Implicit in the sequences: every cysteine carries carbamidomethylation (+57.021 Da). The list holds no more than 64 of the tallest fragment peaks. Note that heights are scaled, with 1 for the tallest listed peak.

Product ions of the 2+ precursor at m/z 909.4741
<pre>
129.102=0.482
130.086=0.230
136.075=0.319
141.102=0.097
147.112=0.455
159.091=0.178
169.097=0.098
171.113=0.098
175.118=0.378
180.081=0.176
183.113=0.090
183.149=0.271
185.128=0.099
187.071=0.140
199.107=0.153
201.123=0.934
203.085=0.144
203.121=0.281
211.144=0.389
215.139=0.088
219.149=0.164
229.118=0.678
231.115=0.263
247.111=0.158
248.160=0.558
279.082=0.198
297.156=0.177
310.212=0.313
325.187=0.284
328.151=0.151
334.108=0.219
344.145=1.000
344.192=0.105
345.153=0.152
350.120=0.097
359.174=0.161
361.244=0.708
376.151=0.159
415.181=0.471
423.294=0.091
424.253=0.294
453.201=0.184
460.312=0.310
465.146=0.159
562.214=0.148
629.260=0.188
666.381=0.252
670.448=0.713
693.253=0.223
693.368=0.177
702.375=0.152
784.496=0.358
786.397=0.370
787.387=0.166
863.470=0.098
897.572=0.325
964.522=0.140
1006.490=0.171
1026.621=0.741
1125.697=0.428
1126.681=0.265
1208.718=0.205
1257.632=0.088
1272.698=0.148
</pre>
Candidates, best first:
#1 DLDAM[Oxidation]MVEINPLVITK	75%
#2 DLDAMM[Oxidation]VEINPLVITK	25%
Precursor neutral mass: 1816.934 Da
Peak identities (best match):
mz,ion
129.102,y1-H2O
130.086,y1-NH3
147.112,y1
183.149,int. PL-CO
187.071,int. DA
201.123,a2
203.121,int. MV-CO
211.144,int. PL
215.139,int. IT
229.118,b2
231.115,int. MV
248.160,y2
279.082,int. M[Oxidation]M
310.212,int. PLV
325.187,int. INP
334.108,int. DAM[Oxidation]
344.145,b3
350.120,int. AM[Oxidation]M
361.244,y3
415.181,b4
423.294,int. PLVI
424.253,int. NPLV
460.312,y4
465.146,int. DAM[Oxidation]M
562.214,b5
629.260,b6-CH4SO
670.448,y6
693.253,b6
784.496,y7
897.572,y8
1026.621,y9
1125.697,y10

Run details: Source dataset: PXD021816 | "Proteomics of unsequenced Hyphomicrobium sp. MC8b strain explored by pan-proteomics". The sample was prepared from Hyphomicrobium sp. MC8b. Recorded for this sample: strain: MC8b; material: cells; medium: mineral minimal medium; time: exponential phase; genome: PRJEB40967. The proteins were cleaved with trypsin. Acquired on Q Exactive HF.